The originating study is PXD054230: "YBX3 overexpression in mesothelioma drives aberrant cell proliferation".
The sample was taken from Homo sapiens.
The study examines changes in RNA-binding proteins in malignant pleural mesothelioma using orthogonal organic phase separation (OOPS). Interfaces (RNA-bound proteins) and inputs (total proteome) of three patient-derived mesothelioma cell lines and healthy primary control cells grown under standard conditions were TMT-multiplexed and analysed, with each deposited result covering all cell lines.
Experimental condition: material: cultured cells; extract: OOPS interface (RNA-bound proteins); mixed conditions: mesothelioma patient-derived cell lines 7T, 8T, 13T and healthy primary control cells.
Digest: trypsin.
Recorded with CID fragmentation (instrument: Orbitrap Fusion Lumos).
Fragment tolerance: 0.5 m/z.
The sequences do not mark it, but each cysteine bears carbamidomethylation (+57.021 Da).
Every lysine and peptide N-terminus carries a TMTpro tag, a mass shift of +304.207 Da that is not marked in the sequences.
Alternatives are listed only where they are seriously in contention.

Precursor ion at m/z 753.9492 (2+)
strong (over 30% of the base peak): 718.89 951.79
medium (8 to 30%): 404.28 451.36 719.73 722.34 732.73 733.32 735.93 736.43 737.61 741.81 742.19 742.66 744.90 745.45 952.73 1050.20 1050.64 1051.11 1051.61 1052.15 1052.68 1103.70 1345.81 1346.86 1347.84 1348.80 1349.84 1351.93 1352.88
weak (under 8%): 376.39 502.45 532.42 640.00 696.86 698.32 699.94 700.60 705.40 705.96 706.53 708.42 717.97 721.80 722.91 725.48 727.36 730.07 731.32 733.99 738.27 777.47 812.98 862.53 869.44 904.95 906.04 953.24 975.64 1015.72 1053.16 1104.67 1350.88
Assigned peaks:
- 862.53: y8
- 975.64: y9 +I
- 1103.70: y10 +Q
- 404.28: b1 +V
- 532.42: b2 +Q
- 1015.72: b7
- 727.36: b4-NH3
- 376.39: a1
- 744.90: parent-H2O^2
- 1104.67: y10 M+1
Hits: {"VQIVSAIGYPR": "high"}
Chemical formula: C63[13C]7H116N16[15N]2O18
Monoisotopic mass: 1505.8891 Da
Precursor mass error: -3.5 ppm
Intensity explained: 12%
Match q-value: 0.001
Source protein: NFX1-type zinc finger-containing protein 1 (ZNFX1, Q9P2E3)
Taxon: Homo sapiens
Neutral mass: 1505.884 Da
Order not shown by the fragments: V4-I7, G8-R11